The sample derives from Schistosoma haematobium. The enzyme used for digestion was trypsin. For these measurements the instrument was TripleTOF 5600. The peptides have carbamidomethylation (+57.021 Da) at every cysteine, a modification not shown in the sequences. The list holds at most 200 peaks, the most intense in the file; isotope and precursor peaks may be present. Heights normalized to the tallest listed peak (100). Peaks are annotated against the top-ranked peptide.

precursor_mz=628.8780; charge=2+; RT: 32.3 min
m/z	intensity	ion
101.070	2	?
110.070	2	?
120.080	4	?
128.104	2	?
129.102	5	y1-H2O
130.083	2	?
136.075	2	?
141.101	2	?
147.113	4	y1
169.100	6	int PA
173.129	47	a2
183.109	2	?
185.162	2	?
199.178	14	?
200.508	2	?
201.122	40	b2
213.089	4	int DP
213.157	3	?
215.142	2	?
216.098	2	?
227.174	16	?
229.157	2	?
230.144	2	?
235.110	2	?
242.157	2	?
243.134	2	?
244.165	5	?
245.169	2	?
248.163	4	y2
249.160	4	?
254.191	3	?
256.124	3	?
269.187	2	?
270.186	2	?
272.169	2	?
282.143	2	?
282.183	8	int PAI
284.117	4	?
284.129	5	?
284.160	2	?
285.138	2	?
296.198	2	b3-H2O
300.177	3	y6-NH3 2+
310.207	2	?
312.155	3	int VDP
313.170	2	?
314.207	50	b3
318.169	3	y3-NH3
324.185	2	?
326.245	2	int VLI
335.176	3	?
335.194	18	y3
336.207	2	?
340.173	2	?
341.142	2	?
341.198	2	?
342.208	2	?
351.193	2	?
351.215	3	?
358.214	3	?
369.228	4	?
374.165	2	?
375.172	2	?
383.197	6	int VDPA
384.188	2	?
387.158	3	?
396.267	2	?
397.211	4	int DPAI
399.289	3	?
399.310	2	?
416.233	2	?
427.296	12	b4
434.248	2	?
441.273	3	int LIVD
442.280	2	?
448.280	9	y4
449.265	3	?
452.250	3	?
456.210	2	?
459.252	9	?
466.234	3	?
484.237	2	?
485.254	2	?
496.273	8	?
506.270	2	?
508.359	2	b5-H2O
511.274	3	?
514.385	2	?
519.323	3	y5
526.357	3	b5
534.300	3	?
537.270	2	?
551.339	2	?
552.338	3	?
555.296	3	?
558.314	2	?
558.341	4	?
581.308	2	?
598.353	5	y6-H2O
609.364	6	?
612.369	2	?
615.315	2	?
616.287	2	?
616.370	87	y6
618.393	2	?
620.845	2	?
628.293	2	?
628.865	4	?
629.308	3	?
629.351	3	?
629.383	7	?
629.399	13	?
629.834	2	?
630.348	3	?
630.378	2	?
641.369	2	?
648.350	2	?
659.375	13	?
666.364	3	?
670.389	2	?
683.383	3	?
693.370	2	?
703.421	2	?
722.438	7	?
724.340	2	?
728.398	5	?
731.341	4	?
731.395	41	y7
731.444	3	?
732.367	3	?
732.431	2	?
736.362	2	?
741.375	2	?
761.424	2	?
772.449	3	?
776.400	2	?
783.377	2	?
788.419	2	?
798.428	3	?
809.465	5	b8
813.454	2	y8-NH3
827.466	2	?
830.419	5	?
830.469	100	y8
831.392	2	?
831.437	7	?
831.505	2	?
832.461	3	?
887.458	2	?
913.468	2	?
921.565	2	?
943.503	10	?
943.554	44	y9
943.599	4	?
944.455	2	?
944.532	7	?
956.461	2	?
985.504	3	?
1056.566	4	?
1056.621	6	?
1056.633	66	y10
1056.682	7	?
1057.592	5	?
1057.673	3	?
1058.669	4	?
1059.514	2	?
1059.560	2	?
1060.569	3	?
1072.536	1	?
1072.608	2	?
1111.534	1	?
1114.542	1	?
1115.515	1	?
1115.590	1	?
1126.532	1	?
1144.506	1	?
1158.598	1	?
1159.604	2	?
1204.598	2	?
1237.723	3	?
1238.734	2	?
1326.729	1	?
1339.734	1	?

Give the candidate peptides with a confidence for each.
1. TVLIVDPAISTK (very strong, 99%)

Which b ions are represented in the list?
b2, b3, b4, b5 and b8.

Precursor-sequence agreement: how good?
Referenced to the computed m/z of 628.8767, the error is +2.1 ppm.

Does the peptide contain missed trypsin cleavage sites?
No site was missed.

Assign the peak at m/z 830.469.
m/z 830.469 is identified as y8, representing the last 8 residues (VDPAISTK), charge 1+.